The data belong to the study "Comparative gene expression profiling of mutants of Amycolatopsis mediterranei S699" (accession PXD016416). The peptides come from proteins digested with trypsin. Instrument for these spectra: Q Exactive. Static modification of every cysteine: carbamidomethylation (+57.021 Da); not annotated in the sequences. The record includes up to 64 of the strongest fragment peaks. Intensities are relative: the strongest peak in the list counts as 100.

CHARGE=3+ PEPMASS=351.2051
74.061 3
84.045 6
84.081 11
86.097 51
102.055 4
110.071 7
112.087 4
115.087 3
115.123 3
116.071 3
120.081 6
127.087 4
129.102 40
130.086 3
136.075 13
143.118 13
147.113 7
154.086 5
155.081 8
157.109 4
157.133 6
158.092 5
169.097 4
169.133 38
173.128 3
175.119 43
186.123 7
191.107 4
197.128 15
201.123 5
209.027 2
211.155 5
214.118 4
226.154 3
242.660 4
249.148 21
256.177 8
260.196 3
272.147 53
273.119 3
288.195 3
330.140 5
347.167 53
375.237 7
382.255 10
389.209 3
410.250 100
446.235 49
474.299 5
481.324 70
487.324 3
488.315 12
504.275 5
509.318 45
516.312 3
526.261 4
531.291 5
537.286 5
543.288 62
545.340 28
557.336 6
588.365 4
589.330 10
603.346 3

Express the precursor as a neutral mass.
1050.593 Da, calculated as (m/z − 1.00728) × 3.

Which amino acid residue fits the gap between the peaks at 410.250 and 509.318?
Gap 99.068: valine (V), residue mass 99.068.

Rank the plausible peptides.
RVPGVPVGDR
Conf.: confident

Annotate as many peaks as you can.
y1 175.119 | y3 347.167 | y4 446.235 | y5 543.288 | y5²⁺ 272.147 | b2 256.177 | b4 410.250 | b5 509.318 | y1-H2O 157.109 | y1-NH3 158.092 | y2-NH3 273.119 | y3-NH3 330.140 | y5-NH3 526.261 | b2-NH3²⁺ 120.081 | b6-H2O 588.365 | a4 382.255 | a5 481.324 | int. PG-CO 127.087 | int. PG 155.081 | int. VP-CO 169.133 | int. VP 197.128 | Imm-R-NH3 112.087